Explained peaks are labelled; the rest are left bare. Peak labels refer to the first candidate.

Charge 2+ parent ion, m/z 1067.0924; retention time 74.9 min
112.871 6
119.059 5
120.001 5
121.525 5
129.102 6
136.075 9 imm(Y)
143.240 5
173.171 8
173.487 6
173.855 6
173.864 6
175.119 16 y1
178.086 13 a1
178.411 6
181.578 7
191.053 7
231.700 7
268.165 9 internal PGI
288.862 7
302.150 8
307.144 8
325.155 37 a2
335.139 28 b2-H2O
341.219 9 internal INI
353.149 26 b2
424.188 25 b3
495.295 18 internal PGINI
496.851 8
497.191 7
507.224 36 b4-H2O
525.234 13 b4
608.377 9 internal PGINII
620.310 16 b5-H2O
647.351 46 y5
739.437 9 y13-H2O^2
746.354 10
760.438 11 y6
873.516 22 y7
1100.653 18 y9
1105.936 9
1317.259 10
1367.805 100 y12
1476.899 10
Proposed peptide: [Acetyl]-YFATLQPGINIIIPFIDR (0.90)
Modifications: acetylation on the N-terminus | Precursor neutral mass: 2132.170 Da | Order not shown by the fragments: Y1-F2, L5-Q6, P7-I9, N10-I11, P14-D17

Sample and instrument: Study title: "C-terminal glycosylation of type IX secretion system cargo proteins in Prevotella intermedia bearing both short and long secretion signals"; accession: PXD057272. Organism(s): Prevotella intermedia ATCC 25611 = DSM 20706. Cleaved with trypsin. Measurements were performed with Orbitrap Fusion Lumos as the instrument.